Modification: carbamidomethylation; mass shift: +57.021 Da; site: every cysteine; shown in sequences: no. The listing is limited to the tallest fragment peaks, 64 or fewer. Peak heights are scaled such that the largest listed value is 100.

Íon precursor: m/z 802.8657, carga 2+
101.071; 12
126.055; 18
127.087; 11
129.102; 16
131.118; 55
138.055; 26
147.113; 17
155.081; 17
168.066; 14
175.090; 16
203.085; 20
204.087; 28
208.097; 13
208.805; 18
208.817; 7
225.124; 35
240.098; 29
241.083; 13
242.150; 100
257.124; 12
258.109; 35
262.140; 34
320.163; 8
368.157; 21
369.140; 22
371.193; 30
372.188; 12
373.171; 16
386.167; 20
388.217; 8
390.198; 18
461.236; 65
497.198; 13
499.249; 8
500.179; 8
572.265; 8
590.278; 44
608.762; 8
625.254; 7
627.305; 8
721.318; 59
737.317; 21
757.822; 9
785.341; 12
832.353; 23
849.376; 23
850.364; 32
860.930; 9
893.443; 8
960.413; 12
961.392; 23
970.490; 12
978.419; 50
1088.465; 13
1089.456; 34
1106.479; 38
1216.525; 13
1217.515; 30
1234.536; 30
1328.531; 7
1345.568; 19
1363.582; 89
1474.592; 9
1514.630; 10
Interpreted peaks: Imm-Q 101.071, y1-H2O 129.102, y1 147.113, b2-NH3 225.124, internal QE-H2O 240.098, b2 242.150, internal QQ 257.124, internal QE 258.109, y2 262.140, internal QEQ-H2O 368.157, b3 371.193, y3-H2O 372.188, y3-NH3 373.171, internal QEQ 386.167, y3 390.198, y4 461.236, b4 499.249, y5-H2O 572.265, y5 590.278, y10-H2O 2+ 608.762, b5 627.305, y6 721.318, y12-H2O 2+ 737.317, y7-NH3 832.353, y7 849.376, y8-H2O 960.413, y8-NH3 961.392, y8 978.419, y9-H2O 1088.465, y9-NH3 1089.456, y9 1106.479, y10-H2O 1216.525, y10-NH3 1217.515, y10 1234.536, y11-H2O 1345.568, y11 1363.582
Candidate sequences:
1) LQEQQQ[Deamidated]QMEAQDK | low
2) LQEQQQQ[Deamidated]MEAQDK | low
Too few site-determining ions to place the modification firmly.
Protein match: Guanylate-binding protein 6 (GBP6, Q6ZN66) | Location: 509-521 | Taxon: Homo sapiens | Observed mass: 1603.717 Da

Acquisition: The material is from Homo sapiens. Sample conditions: material: stimulated saliva; extract: LysC and trypsin digest; method: nano-LC C18 reversed phase, Q Exactive HF, top12 DDA HCD. The enzyme used for digestion was trypsin. Fragmentation: HCD.